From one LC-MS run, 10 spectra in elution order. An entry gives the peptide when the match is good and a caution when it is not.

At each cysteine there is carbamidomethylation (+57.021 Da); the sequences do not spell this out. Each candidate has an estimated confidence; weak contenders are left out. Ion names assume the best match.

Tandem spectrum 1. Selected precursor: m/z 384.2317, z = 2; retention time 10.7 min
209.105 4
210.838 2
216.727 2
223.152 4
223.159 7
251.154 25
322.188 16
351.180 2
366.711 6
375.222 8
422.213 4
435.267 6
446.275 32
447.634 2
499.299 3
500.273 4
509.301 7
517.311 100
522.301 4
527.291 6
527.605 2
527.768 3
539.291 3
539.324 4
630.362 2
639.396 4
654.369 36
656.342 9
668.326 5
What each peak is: 446.275 y4, 517.311 y5, 654.369 y6, 251.154 b2, 322.188 b3, 435.267 b4, 499.299 y5-H2O, 223.152 a2, 375.222 parent-H2O 2+, 209.105 int HA
Call: LHAIASR
Assignment confidence: 95%
Protein's organism: Chlamydomonas reinhardtii

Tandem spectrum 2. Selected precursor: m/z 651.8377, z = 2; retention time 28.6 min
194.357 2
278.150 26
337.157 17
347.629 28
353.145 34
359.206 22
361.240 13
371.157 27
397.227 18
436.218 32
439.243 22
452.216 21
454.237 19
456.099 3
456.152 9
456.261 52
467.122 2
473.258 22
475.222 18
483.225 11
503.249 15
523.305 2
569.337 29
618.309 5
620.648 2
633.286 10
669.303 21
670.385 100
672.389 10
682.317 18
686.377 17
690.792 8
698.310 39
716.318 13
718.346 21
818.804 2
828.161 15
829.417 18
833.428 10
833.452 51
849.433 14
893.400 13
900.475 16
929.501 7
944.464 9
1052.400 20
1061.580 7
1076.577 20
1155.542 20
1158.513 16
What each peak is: 359.206 y3, 456.261 y4, 569.337 y5, 670.385 y6, 833.452 y7, 371.157 b3, 633.286 b5, 944.464 b8, 353.145 b3-H2O, 452.216 b4-H2O, 716.318 b6-H2O, 829.417 b7-H2O
Call: EP(+15.99)QVYTLPPSR
Assignment confidence: 65%

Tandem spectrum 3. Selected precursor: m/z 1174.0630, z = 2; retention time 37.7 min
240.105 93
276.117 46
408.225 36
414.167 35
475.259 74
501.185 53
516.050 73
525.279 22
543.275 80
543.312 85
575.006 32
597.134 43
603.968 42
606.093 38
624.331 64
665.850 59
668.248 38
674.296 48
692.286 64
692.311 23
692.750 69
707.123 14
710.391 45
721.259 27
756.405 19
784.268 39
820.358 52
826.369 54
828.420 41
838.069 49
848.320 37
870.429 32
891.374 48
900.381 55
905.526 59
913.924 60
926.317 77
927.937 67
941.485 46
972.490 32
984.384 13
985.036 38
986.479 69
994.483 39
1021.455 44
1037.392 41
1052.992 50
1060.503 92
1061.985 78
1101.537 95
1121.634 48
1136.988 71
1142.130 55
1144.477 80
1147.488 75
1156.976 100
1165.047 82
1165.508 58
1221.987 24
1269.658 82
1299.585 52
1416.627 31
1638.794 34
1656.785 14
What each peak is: 276.117 y2, 692.311 y6, 820.358 y7, 1021.455 y9, 1165.508 y11, 1060.503 y19 2+, 756.405 b6, 941.485 b8, 1269.658 b11, 828.420 b15 2+, 674.296 y6-H2O, 1147.488 y11-H2O, 525.279 b4-NH3, 1638.794 b15-NH3, 927.937 b17-NH3 2+, 1165.047 parent-H2O 2+
Call: VQWKVDNALQSGNSQESVTEQ
Assignment confidence: 90%

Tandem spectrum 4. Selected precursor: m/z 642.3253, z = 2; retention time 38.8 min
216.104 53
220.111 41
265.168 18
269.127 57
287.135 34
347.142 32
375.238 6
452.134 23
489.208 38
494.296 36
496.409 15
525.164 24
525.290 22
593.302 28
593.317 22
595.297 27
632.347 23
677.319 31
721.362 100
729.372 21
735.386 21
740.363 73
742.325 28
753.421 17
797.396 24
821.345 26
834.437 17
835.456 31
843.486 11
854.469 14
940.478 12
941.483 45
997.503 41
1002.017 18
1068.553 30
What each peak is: 593.302 y5, 721.362 y6, 834.437 y7, 997.503 y8, 1068.553 y9, 287.135 b3, 269.127 b3-H2O
Call: NTAYLQMN(+0.98)SLK
Assignment confidence: 85%

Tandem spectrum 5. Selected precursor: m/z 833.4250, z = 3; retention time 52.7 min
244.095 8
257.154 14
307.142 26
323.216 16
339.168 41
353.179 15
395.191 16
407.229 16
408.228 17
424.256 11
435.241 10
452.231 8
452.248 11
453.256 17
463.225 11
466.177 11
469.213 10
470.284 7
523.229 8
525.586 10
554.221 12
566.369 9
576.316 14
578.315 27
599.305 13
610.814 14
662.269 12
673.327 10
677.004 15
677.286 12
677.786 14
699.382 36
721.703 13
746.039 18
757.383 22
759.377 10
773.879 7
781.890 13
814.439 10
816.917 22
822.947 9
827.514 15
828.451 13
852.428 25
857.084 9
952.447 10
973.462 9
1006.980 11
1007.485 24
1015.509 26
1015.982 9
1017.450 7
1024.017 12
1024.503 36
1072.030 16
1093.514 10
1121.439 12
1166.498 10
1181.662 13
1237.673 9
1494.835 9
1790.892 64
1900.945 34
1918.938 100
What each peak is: nothing assigned
Call: no reliable match

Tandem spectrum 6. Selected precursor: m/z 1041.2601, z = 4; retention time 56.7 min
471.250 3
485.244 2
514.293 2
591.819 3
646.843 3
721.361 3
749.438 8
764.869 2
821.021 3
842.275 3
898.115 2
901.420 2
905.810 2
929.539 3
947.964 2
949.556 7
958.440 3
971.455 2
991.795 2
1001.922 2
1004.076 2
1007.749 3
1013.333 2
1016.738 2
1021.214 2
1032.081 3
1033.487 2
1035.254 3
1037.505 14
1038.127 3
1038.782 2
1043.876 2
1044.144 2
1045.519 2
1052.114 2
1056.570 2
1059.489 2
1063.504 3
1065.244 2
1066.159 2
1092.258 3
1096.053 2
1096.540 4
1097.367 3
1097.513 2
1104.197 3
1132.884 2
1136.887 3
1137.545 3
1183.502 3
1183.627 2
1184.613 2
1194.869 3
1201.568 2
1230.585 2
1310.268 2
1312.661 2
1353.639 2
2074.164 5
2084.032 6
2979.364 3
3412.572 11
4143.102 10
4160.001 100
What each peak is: 749.438 y7, 949.556 y9, 1045.519 y19 2+, 1096.053 y20 2+, 471.250 b8 2+, 591.819 b10 2+, 721.361 b13 2+, 764.869 b14 2+, 1310.268 b36 3+
Call: VQWKVDNALQSGN(+0.98)SQESVTEQDSKDSTYSLSSTLTLSK
Assignment confidence: 25%
Could also be: VQWKVDNALQSGNSQESVTEQDSKDSTYSLSSTLTLSK as its M+1 isotope (15%); VQWKVDNALQ(+0.98)SGNSQESVTEQDSKDSTYSLSSTLTLSK (10%)

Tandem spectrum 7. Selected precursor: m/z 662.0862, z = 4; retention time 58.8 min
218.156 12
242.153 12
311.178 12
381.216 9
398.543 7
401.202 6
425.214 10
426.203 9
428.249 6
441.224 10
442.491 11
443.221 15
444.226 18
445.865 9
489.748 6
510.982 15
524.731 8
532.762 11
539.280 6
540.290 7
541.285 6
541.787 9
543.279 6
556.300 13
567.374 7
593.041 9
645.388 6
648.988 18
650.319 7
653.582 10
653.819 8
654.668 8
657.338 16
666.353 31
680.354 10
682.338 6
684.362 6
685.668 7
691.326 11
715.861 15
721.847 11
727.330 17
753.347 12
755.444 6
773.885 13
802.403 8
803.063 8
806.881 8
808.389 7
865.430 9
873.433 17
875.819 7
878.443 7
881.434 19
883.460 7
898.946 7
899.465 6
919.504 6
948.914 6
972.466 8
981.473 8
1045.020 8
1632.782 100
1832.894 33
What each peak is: 645.388 y6, 680.354 y12 2+, 715.861 y13 2+, 1632.782 y15, 873.433 y16 2+, 1832.894 y17, 1045.020 y19 2+, 242.153 b2, 443.221 b4, 556.300 b5, 684.362 b6, 899.465 b8, 808.389 y15-NH3 2+, 972.466 y18-NH3 2+, 425.214 b4-H2O, 426.203 b4-NH3, 539.280 b5-NH3, 666.353 b6-H2O, 881.434 b8-H2O, 657.338 parent-H2O 4+, 428.249 int ISNL
Call: QISNLQQSISDAEQ(+0.98)RGENALKDAK as its M+1 isotope
Assignment confidence: 85%
Protein's organism: Homo sapiens

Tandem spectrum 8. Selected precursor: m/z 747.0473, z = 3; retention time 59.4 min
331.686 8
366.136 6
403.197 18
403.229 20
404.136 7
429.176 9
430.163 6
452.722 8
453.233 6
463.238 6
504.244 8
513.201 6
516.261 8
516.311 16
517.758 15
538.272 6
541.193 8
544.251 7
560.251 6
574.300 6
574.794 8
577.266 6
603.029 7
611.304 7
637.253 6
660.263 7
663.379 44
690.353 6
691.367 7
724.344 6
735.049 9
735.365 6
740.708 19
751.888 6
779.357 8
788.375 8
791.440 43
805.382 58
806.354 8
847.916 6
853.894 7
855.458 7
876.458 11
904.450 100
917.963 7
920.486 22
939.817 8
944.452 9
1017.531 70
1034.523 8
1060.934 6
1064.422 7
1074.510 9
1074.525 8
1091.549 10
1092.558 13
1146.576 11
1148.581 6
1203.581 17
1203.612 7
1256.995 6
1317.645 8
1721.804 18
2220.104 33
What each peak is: nothing assigned
Call: no peptide assigned

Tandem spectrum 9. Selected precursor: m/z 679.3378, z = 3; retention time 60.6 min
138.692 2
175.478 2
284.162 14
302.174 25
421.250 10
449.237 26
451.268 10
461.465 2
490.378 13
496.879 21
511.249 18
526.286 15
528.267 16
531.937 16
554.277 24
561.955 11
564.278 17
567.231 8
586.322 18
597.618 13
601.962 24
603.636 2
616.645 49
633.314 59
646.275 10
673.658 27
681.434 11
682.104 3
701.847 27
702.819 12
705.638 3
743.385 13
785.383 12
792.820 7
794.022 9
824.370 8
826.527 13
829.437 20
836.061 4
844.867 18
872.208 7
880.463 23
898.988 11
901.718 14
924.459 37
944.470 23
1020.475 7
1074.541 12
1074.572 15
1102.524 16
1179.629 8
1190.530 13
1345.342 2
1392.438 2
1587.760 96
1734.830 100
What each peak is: 633.314 y5, 829.437 y7, 944.470 y8, 586.322 y10 2+, 1587.760 y13, 1734.830 y14, 924.459 y15 2+, 616.645 y15 3+, 302.174 b3, 449.237 b4, 528.267 y9-NH3 2+, 785.383 y13-H2O 2+, 284.162 b3-H2O, 1190.530 b10-NH3, 673.658 parent-NH3 3+, 526.286 int PVSIE
Call: TSIFWN(+0.98)DVKDPVSIEER
Assignment confidence: 85%

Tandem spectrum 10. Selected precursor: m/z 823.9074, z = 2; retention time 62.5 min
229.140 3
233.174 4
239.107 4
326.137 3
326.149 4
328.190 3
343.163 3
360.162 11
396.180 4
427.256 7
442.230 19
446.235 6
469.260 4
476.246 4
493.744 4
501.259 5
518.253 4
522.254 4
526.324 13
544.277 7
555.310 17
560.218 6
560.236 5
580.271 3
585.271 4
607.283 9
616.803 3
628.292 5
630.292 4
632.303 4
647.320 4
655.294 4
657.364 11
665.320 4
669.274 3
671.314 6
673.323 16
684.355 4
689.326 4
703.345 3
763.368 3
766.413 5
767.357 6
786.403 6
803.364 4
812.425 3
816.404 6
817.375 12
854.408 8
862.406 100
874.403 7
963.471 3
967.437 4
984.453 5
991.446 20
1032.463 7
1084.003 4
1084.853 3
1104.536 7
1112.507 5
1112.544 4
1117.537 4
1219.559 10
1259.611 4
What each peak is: 501.259 b5, 632.303 b6, 689.326 b7, 803.364 b8, 874.403 b9, 580.271 b11 2+, 671.314 b7-H2O, 607.283 b12-NH3 2+
Call: KLGSDMGNAERAPGSR as its M+1 isotope
Assignment confidence: 55%

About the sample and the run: Protease used: trypsin. Acquisition was done on Q Exactive.